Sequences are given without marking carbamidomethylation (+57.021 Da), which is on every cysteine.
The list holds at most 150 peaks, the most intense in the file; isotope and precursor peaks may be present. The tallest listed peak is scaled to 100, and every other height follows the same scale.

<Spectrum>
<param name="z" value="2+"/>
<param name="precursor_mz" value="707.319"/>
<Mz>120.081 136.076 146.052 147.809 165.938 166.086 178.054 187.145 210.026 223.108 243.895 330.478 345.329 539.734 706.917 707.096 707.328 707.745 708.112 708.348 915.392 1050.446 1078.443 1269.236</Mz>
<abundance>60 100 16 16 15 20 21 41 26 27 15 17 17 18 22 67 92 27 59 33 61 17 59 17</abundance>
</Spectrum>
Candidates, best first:
- GRQEDAEEYLGF (fairly confident)
Bonds covered: 3 of 11
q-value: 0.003
Organism: Homo sapiens
Termini: one end was not made by the enzyme
Residues whose order the peaks leave open: G1-Y9
Identified fragments: 120.081 -> imm. F | 136.076 -> imm. Y | 166.086 -> y1 | 223.108 -> y2 | 1050.446 -> a9 | 1078.443 -> b9

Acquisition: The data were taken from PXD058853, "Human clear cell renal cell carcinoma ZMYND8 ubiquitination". Sample species: Homo sapiens. Sample details: strain: HEK293T; material: cell lysate immunoprecipitate; genotype: overexpression of tagged ZMYND8, ubiquitin and SPOP. enzyme=trypsin. Data acquired on LTQ Orbitrap Elite. Where isotope peaks gave a fragment's charge, it was converted to its singly charged m/z.